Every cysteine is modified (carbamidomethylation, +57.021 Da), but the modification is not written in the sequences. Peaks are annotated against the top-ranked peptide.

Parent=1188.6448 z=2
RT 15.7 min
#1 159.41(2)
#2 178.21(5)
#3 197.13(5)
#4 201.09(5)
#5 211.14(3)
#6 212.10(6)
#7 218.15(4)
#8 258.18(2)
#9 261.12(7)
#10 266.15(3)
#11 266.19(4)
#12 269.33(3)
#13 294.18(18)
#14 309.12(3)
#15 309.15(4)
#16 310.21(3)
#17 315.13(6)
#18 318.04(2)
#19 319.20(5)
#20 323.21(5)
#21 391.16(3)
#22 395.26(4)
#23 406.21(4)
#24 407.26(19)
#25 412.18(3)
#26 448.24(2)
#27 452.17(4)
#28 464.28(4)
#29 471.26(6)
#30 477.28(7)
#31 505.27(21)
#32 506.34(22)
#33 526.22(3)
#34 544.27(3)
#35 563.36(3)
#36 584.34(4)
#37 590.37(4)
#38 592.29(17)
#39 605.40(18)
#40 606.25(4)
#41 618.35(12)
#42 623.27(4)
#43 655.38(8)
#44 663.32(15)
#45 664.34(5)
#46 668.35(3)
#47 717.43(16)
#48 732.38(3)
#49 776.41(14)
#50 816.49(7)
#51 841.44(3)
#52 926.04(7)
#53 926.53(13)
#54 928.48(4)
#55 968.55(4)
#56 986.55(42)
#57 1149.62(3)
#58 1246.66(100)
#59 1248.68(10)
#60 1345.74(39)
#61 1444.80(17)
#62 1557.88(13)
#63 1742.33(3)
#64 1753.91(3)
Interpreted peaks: 218.15 = y2, 319.20 = y3, 448.24 = y4, 592.29 = y6, 663.32 = y7, 776.41 = y8, 986.55 = y10, 1149.62 = y11, 1246.66 = y12, 1345.74 = y13, 1444.80 = y14, 1557.88 = y15, 926.04 = y18 2+, 201.09 = b2, 315.13 = b3, 412.18 = b4, 526.22 = b6, 623.27 = b7, 968.55 = y10-H2O, 452.17 = b5-NH3, 606.25 = b7-NH3, 197.13 = int. PV, 211.14 = int. PI, 212.10 = int. NP, 261.12 = int. PY, 294.18 = int. PPV, 309.15 = int. PGGP, 310.21 = int. PVL, 395.26 = int. PILA, 406.21 = int. PGGPP, 407.26 = int. PPVL, 471.26 = int. PYPI, 505.27 = int. PGGPPV, 584.34 = int. PYPIL, 605.40 = int. PPVLVV, 655.38 = int. PYPILA
Best hit: AENPGGPPVLVVPYPILASGETAK 99%
Mods: none | Chemical formula: C109H174N26O33 | Theoretical neutral mass: 2375.2737 Da | Intensity explained: 74% | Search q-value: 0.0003 | Measured neutral mass: 2375.275 Da | Order taken from the database: A1-E2, P8-V9, P15-I16, S19-G20, A23-K24

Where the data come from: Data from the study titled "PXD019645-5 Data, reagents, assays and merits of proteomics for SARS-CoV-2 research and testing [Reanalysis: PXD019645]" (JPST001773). Proteins were digested with trypsin. Tandem mass spectra were obtained on Orbitrap Fusion Lumos.